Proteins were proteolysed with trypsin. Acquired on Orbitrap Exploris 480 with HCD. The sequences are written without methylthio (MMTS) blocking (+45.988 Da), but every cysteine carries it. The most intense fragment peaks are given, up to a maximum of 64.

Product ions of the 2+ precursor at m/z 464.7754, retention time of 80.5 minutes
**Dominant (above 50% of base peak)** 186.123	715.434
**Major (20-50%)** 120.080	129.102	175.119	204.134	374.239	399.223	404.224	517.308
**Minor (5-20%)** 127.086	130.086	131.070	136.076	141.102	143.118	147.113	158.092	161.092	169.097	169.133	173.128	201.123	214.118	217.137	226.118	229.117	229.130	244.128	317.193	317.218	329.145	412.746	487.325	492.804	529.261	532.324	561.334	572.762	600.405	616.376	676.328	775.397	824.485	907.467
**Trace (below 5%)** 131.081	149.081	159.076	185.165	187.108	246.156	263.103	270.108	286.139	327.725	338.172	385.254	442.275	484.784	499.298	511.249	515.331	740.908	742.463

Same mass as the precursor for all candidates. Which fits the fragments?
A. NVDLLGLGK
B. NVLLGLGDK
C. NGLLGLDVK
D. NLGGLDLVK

Candidate A. Matched b and y fragment ions: 9 for A, 3 for B, 1 for C and 1 for D.

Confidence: 0.99
Explained peaks: [(129.102, "y_1-H2O+"), (130.086, "y_1-NH3+"), (147.113, "y_1+"), (186.123, "a_2+"), (187.108, "y_2-NH3+"), (204.134, "y_2+"), (214.118, "b_2+"), (317.218, "y_3+"), (329.145, "b_3+"), (374.239, "y_4+"), (399.223, "internal DLLG"), (487.325, "y_5+"), (600.405, "y_6+"), (715.434, "y_7+")]